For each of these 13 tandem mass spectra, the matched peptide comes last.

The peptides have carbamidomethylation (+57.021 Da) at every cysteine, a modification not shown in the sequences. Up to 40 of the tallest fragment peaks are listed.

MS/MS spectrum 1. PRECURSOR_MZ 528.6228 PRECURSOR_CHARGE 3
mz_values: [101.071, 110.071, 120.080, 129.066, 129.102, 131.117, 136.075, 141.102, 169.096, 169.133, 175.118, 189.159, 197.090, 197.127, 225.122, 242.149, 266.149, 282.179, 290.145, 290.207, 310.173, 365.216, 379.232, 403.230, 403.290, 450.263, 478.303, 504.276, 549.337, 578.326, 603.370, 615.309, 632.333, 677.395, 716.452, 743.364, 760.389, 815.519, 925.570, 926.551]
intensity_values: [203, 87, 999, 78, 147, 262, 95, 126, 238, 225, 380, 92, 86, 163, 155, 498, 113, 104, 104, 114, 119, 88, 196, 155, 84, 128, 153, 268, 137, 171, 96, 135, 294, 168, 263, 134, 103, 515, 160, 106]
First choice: VPPAIAQFQQTLDR - almost certain
Modifications: none
Formula: C71H114N20O21
Calculated monoisotopic mass: 1582.8467 Da
Cleavages seen: 11 of 13
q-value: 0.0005
Protein match: 60S ribosomal protein L8 (DASC09_023730, A0AAV5QJU0)
Neutral mass: 1582.847 Da
Order taken from the database: V1-P2, P3-A4
Interpreted peaks:
imm. F: 120.080
y1: 175.118
y5: 632.333
y4: 504.276
internal-PA: 169.096
a2: 169.133
imm. Q: 101.071
internal-PPAI: 379.232
internal-PPAIAQ: 578.326
b7: 677.395
b2: 197.127
y3: 403.230
b5: 478.303
b6: 549.337
y5-17: 615.309
y6-17: 743.364
internal-PA-28: 141.102
internal-PPA: 266.149
y2: 290.145
internal-PAI: 282.179
y6: 760.389
b4: 365.216

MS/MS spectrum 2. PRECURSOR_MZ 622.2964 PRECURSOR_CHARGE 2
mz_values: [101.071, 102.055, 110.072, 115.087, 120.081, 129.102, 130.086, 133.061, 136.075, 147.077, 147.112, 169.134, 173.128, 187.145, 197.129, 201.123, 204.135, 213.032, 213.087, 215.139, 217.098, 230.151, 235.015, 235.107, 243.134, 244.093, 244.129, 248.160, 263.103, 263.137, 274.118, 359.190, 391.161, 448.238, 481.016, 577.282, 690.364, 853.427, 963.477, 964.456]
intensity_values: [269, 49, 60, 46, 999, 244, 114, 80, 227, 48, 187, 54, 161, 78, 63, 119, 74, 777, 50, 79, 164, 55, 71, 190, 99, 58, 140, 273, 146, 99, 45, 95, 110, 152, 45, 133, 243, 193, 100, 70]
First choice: FDQYLEAETK - almost certain
Modifications: none
Formula: C56H82N12O20
Calculated monoisotopic mass: 1242.5768 Da
Cleavages seen: 7 of 9
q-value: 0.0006
Protein match: Septin (DASC09_051710, A0AAV5QTF7)
Neutral mass: 1242.578 Da
Order taken from the database: F1-D2, A7-E8
Interpreted peaks:
imm. F: 120.081
y2: 248.160
imm. Q: 101.071
y1-18: 129.102
y6: 690.364
imm. Y: 136.075
y7: 853.427
a2: 235.107
y1: 147.112
y4: 448.238
b2: 263.103
y5: 577.282
y1-17: 130.086
b3: 391.161
y8-18: 963.477
internal-LE: 243.134
y3-18: 359.190
internal-LE-28: 215.139
y8-17: 964.456
internal-DQ: 244.093
y2-18: 230.151
imm. E: 102.055

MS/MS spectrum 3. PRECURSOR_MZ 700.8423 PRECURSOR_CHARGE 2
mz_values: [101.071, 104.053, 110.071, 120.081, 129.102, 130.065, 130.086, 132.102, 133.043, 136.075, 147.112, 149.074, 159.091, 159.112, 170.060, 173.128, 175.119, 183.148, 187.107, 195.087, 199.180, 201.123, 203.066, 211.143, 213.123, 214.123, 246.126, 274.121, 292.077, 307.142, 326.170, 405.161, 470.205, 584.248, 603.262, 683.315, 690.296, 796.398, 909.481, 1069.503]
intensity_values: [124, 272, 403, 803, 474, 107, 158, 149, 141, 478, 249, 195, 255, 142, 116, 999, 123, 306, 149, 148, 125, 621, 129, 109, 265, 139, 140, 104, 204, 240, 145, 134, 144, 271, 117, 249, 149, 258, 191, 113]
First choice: SIMCLLVNYCK - almost certain
Modifications: only the fixed ones
Formula: C60H101N15O17S3
Calculated monoisotopic mass: 1399.6662 Da
Cleavages seen: 8 of 10
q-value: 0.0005
Protein match: Dynamin-related GTPase (DASC09_001610, A0AAV5QE43)
Neutral mass: 1399.670 Da
Order taken from the database: S1-I2, M3-C4
Interpreted peaks:
a2: 173.128
b2: 201.123
imm. Y: 136.075
y1-18: 129.102
imm. M: 104.053
y4: 584.248
y6: 796.398
y1: 147.112
y5: 683.315
y2: 307.142
internal-MC: 292.077
y7: 909.481
y1-17: 130.086
y3: 470.205
imm. C(cam): 133.043
internal-CL-28: 246.126
internal-IMC: 405.161
internal-CL: 274.121

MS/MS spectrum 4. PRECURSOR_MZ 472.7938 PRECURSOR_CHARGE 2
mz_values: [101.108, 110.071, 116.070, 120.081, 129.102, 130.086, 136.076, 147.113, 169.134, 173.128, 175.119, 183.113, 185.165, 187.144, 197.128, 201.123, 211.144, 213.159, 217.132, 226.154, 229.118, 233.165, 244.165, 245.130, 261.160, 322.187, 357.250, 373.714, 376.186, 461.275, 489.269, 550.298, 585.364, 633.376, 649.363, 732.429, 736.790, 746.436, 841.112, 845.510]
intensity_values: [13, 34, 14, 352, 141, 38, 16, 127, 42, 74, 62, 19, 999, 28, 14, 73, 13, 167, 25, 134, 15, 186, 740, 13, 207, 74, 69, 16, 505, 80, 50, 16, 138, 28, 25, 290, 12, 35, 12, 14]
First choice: VIFIDIPK - almost certain
Modifications: none
Formula: C47H77N9O11
Calculated monoisotopic mass: 943.5743 Da
Cleavages seen: 6 of 7
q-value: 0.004
Protein match: Amine oxidase (DASC09_035260, A0AAV5QNJ5)
Neutral mass: 943.573 Da
Order taken from the database: I4-D5
Interpreted peaks:
a2: 185.165
y2: 244.165
internal-FID: 376.186
imm. F: 120.081
y6: 732.429
internal-IF: 261.160
internal-IF-28: 233.165
b2: 213.159
y1-18: 129.102
y5: 585.364
y2-18: 226.154
y1: 147.113
internal-ID-28: 201.123
y3: 357.250
internal-IFID: 489.269
y1-17: 130.086
internal-ID: 229.118
y7: 845.510
internal-IP: 211.144
imm. K: 101.108

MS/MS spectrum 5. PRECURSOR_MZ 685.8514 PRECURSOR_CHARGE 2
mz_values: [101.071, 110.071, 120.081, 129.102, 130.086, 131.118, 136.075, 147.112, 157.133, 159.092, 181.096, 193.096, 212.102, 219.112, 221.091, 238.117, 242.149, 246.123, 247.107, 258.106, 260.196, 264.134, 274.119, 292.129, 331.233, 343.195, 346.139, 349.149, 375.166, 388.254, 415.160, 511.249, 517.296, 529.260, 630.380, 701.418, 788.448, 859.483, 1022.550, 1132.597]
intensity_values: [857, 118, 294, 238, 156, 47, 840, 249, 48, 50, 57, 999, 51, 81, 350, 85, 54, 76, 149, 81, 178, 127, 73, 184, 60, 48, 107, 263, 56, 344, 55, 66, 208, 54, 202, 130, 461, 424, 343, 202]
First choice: GYQYASALEGALK - almost certain
Modifications: none
Formula: C62H95N15O20
Calculated monoisotopic mass: 1369.6878 Da
Cleavages seen: 11 of 12
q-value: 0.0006
Protein match: glutamine--fructose-6-phosphate transaminase (isomerizing) (DASC09_026500, A0AAV5QLC1)
Neutral mass: 1369.688 Da
Order taken from the database: G1-Y2
Interpreted peaks:
a2: 193.096
imm. Q: 101.071
imm. Y: 136.075
y8: 788.448
y9: 859.483
b2: 221.091
y4: 388.254
y10: 1022.550
b3: 349.149
y1: 147.112
y1-18: 129.102
y5: 517.296
y11-18: 1132.597
y6: 630.380
internal-YQ: 292.129
y2: 260.196
y1-17: 130.086
y7: 701.418
internal-YQ-28: 264.134
internal-EGA: 258.106
y3: 331.233
internal-GAL: 242.149
internal-ASAL: 343.195

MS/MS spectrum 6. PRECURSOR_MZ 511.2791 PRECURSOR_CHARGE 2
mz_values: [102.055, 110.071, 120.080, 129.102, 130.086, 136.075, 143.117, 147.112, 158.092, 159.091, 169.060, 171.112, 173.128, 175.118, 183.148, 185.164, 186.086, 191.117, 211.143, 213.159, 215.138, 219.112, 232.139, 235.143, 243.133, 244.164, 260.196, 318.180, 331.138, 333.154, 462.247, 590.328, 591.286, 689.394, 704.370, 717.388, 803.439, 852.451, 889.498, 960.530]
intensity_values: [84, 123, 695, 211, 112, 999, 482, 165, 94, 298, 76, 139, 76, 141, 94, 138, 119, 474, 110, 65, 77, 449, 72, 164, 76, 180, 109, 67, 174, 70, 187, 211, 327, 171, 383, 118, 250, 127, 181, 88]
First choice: AFVIEVMGR - almost certain
Modifications: none
Formula: C46H76N12O12S
Calculated monoisotopic mass: 1020.5426 Da
Cleavages seen: 6 of 8
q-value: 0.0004
Neutral mass: 1020.544 Da
Order taken from the database: A1-F2, V6-M7
Interpreted peaks:
imm. F: 120.080
a2: 191.117
b2: 219.112
y6: 704.370
y5: 591.286
y7: 803.439
y4: 462.247
y1: 175.118
y1-17: 158.092
imm. E: 102.055
y2: 232.139
b3: 318.180

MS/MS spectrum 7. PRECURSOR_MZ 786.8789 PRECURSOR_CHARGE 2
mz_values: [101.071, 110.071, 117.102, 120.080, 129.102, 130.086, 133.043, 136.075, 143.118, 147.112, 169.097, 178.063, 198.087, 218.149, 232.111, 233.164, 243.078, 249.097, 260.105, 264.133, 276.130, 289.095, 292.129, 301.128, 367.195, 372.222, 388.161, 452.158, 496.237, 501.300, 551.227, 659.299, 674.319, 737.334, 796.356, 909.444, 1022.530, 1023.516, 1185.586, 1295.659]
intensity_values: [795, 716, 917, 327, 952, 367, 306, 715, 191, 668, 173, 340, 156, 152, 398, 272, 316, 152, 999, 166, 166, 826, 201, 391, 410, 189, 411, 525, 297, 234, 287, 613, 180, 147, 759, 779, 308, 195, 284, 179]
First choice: VCQYIIHYEGYK - almost certain
Modifications: only the fixed ones
Formula: C73H105N17O20S
Calculated monoisotopic mass: 1571.7443 Da
Cleavages seen: 10 of 11
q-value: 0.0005
Protein match: Translation elongation factor EF-3 (DASC09_002270, A0AAV5QDZ7)
Neutral mass: 1571.743 Da
Order taken from the database: G10-Y11
Interpreted peaks:
b2: 260.105
y1-18: 129.102
internal-CQ: 289.095
imm. Q: 101.071
y7: 909.444
y6: 796.356
imm. H: 110.071
imm. Y: 136.075
y1: 147.112
y5: 659.299
internal-CQY: 452.158
b3: 388.161
y3: 367.195
a2: 232.111
internal-HY: 301.128
y1-17: 130.086
y8: 1022.530
imm. C(cam): 133.043
y4: 496.237
b4: 551.227
y9: 1185.586
internal-QY: 292.129
internal-QY-28: 264.133
y11^2: 737.334

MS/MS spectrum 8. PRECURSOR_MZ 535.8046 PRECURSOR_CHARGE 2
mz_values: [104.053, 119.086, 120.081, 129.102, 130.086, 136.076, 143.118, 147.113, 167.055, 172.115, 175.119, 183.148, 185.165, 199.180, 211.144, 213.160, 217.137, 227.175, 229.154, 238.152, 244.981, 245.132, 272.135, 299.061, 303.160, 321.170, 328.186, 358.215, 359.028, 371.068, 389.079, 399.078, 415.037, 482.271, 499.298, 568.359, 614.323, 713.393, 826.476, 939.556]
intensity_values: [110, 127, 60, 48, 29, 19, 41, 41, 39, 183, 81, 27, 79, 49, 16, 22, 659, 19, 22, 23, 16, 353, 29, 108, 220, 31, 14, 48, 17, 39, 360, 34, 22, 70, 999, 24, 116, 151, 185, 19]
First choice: MLIVDPLNR - almost certain
Modifications: none
Formula: C47H83N13O13S
Calculated monoisotopic mass: 1069.5954 Da
Cleavages seen: 6 of 8
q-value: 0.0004
Protein match: Carbon catabolite-derepressing protein kinase (DASC09_000790, A0AAV5QDF7)
Neutral mass: 1069.595 Da
Order taken from the database: P6-N8
Interpreted peaks:
y4: 499.298
a2: 217.137
b2: 245.132
y7: 826.476
y6: 713.393
y5: 614.323
imm. M: 104.053
y1: 175.119
internal-IV-28: 185.165
y4-17: 482.271
internal-LI-28: 199.180
b3: 358.215
y2-17: 272.135
internal-PL-28: 183.148
internal-IV: 213.160
internal-LI: 227.175
y8: 939.556
internal-PL: 211.144
internal-IVD: 328.186

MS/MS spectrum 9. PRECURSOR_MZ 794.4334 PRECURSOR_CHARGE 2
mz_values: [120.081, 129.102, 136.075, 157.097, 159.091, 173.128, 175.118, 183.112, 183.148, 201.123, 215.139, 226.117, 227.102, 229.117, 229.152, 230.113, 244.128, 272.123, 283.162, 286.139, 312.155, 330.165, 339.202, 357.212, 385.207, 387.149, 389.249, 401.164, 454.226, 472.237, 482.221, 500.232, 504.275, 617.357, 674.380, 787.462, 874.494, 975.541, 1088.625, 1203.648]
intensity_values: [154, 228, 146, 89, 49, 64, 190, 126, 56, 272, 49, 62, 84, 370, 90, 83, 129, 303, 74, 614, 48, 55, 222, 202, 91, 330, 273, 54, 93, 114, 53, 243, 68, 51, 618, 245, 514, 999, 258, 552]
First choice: IDGVDITSIGLDTLR - almost certain
Modifications: none
Formula: C68H118N18O25
Calculated monoisotopic mass: 1586.8516 Da
Cleavages seen: 12 of 14
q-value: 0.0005
Protein match: Bile acid-transporting ATPase (DASC09_014720, A0AAV5QHP5)
Neutral mass: 1586.852 Da
Order taken from the database: I1-D2, T13-L14
Interpreted peaks:
y9: 975.541
y6: 674.380
b3: 286.139
y11: 1203.648
y8: 874.494
b2: 229.117
internal-DGVD: 387.149
internal-DGV: 272.123
y3: 389.249
a2: 201.123
y10: 1088.625
y7: 787.462
b5: 500.232
internal-GV-28: 129.102
a4: 357.212
y1: 175.118
a5: 472.237
b4: 385.207
internal-GV: 157.097
y4: 504.275
internal-DIT: 330.165
b5-18: 482.221
y5: 617.357
internal-IT: 215.139
internal-DIT-18: 312.155

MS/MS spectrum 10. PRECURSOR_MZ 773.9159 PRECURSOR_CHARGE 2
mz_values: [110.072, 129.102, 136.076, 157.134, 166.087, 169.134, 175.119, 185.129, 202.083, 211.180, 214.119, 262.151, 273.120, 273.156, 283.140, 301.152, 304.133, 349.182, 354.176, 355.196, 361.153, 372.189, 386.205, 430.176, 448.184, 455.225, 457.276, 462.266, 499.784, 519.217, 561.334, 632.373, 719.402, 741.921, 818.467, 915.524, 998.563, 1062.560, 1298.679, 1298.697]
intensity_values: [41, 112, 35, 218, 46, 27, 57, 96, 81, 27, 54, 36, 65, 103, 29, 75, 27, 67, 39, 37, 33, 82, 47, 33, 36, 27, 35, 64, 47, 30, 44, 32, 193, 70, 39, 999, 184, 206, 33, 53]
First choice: AISGGVM[+15.9949]PVSAVLSSR - almost certain
Modifications: oxidation on M7
Formula: C65H115N19O22S
Calculated monoisotopic mass: 1545.8185 Da
Cleavages seen: 12 of 15
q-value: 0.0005
Protein match: Ornithine aminotransferase (DASC09_019330, A0AAV5QID6)
Neutral mass: 1545.817 Da
Order taken from the database: A1-I2, S3-G5
Interpreted peaks:
y9: 915.524
a2: 157.134
y10: 1062.560
y7: 719.402
y10-64: 998.563
b2: 185.129
internal-SGG: 202.083
internal-SGGV: 301.152
precursor-64^2: 741.921
y3: 349.182
y4: 462.266
y1: 175.119
internal-GGV: 214.119
y14-64: 1298.697
b5: 386.205
y5: 561.334
y8: 818.467
internal-PVSA: 355.196
y2: 262.151
internal-GGVM[+15.9949]: 361.153
y6: 632.373
internal-GVM[+15.9949]: 304.133

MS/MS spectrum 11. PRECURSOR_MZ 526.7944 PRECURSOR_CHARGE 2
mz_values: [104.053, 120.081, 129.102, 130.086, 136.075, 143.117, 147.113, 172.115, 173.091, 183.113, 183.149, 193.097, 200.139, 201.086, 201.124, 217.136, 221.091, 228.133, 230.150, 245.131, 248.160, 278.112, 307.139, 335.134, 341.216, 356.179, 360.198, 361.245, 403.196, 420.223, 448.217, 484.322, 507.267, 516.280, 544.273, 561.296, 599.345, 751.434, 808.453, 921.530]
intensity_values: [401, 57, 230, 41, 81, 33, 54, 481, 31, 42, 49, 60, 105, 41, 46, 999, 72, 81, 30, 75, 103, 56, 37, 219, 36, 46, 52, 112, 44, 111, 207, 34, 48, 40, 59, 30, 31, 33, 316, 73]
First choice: MLGYNIITK - almost certain
Modifications: none
Formula: C48H81N11O13S
Calculated monoisotopic mass: 1051.5736 Da
Cleavages seen: 6 of 8
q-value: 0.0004
Protein match: Succinate--CoA ligase [ADP-forming] subunit beta, mitochondrial (DASC09_016000, A0AAV5QIG4)
Neutral mass: 1051.574 Da
Order taken from the database: Y4-I6
Interpreted peaks:
a2: 217.136
imm. M: 104.053
y7: 808.453
y1-18: 129.102
internal-GYN: 335.134
internal-LGYN: 448.217
y3: 361.245
internal-NI-28: 200.139
y2: 248.160
internal-NI: 228.133
imm. Y: 136.075
b2: 245.131
y8: 921.530
internal-GY: 221.091
internal-GY-28: 193.097
internal-YN: 278.112
y1: 147.113
y1-17: 130.086
internal-NII: 341.216
y6: 751.434
y2-18: 230.150

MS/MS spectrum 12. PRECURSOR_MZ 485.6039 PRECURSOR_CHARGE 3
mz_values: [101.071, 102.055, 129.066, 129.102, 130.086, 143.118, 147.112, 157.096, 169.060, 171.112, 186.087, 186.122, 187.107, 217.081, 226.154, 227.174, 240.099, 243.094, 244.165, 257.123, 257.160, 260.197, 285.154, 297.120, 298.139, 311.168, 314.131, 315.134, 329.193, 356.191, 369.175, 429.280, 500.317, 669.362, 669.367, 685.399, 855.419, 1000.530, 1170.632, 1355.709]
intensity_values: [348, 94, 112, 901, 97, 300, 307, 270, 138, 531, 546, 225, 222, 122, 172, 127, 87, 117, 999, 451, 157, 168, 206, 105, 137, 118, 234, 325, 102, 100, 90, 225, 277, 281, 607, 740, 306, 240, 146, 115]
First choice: VGQAVDTVGQAGKPK - almost certain
Modifications: none
Formula: C62H107N19O21
Calculated monoisotopic mass: 1453.7889 Da
Cleavages seen: 9 of 14
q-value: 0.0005
Protein match: 26S proteasome regulatory subunit RPN1 (DASC09_015400, A0AAV5QI99)
Neutral mass: 1453.790 Da
Order taken from the database: V1-G2, D6-V8, G9-Q10, G12-K13
Interpreted peaks:
y2: 244.165
a2: 129.102
y7: 685.399
internal-GQ: 186.087
internal-AV: 171.112
internal-GQA: 257.123
imm. Q: 101.071
y1: 147.112
internal-AV-28: 143.118
y14-18^2: 669.362
y5: 500.317
b2: 157.096
y10: 1000.530
internal-GK: 186.122
y4: 429.280
b3: 285.154
y2-18: 226.154
a3: 257.160
y12: 1170.632
internal-DT: 217.081
internal-AG: 129.066
b4: 356.191
y1-17: 130.086

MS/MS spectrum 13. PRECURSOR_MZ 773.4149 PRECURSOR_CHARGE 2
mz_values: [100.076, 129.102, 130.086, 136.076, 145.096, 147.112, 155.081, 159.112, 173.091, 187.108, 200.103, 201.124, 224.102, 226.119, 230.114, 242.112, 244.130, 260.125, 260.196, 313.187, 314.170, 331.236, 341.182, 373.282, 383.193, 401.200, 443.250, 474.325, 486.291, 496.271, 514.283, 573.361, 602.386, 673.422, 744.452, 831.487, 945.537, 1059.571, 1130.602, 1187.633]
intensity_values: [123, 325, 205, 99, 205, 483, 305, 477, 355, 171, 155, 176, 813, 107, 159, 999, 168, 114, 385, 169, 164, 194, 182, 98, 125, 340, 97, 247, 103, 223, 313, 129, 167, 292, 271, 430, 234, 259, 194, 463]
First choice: ATSVGANNSAAQTLLK - almost certain
Modifications: none
Formula: C64H112N20O24
Calculated monoisotopic mass: 1544.8158 Da
Cleavages seen: 14 of 15
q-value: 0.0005
Protein match: Proteasome core particle subunit alpha 3 (DASC09_041490, A0AAV5QQX5)
Neutral mass: 1544.815 Da
Order taken from the database: A1-T2
Interpreted peaks:
b3-18: 242.112
y1: 147.112
internal-SV-28: 159.112
y12: 1187.633
y8: 831.487
y2: 260.196
b2: 173.091
y1-18: 129.102
b2-18: 155.081
y6: 673.422
y7: 744.452
y10: 1059.571
y4: 474.325
y9: 945.537
y1-17: 130.086
a2: 145.096
y11: 1130.602
b4-18: 341.182
internal-SV: 187.108
internal-SVG: 244.130
y5: 602.386
internal-QT: 230.114
internal-AQ: 200.103
b3: 260.125
internal-SVG-18: 226.119
y3: 373.282

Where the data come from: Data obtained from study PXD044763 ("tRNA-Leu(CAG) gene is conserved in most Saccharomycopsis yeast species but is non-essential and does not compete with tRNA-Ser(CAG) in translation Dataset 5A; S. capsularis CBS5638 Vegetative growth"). The sample was prepared from Saccharomycopsis capsularis. enzyme=trypsin. Instrument for these spectra: Q Exactive. Fragments with a clear isotope pattern were recalculated as singly charged ions.